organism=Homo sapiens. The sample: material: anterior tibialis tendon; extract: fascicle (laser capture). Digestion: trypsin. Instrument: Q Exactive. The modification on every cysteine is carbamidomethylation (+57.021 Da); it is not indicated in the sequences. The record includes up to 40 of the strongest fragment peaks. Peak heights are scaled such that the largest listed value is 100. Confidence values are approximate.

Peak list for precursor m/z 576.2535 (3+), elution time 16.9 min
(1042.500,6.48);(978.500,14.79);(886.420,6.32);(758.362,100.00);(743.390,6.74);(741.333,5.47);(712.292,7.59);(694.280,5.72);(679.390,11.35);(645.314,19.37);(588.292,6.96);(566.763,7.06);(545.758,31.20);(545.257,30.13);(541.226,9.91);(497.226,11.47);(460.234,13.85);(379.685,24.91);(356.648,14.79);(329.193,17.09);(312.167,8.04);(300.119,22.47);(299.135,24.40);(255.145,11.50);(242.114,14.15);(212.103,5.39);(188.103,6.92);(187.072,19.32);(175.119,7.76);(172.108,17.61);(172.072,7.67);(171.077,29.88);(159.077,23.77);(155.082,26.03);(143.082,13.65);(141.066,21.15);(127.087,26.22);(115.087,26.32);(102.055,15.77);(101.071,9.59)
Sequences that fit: {"GEP(+15.99)GSPGENGAP(+15.99)GQMGPR": "45%", "GEPGSP(+15.99)GENGAP(+15.99)GQMGPR": "25%", "something else": "30%"}
Same sequence; the site is what is uncertain.
Measured neutral mass: 1725.739 Da
Peaks accounted for (top candidate):
(1042.500,6.48) (unassigned);(978.500,14.79) (unassigned);(886.420,6.32) (y9);(758.362,100.00) (y7);(743.390,6.74) (unassigned);(741.333,5.47) (y7-NH3);(712.292,7.59) (unassigned);(694.280,5.72) (unassigned);(679.390,11.35) (unassigned);(645.314,19.37) (y6);(588.292,6.96) (y5);(566.763,7.06) (unassigned);(545.758,31.20) (unassigned);(545.257,30.13) (unassigned);(541.226,9.91) (b6);(497.226,11.47) (unassigned);(460.234,13.85) (y4);(379.685,24.91) (y7²⁺);(356.648,14.79) (unassigned);(329.193,17.09) (y3);(312.167,8.04) (y3-NH3);(300.119,22.47) (b3);(299.135,24.40) (int. P(+15.99)GQ);(255.145,11.50) (y2-NH3);(242.114,14.15) (int. GSP);(212.103,5.39) (unassigned);(188.103,6.92) (unassigned);(187.072,19.32) (b2);(175.119,7.76) (y1);(172.108,17.61) (unassigned);(172.072,7.67) (int. NG);(171.077,29.88) (int. P(+15.99)G);(159.077,23.77) (a2);(155.082,26.03) (int. PG);(143.082,13.65) (int. P(+15.99)G-CO);(141.066,21.15) (unassigned);(127.087,26.22) (int. PG-CO);(115.087,26.32) (unassigned);(102.055,15.77) (imm. E);(101.071,9.59) (imm. Q)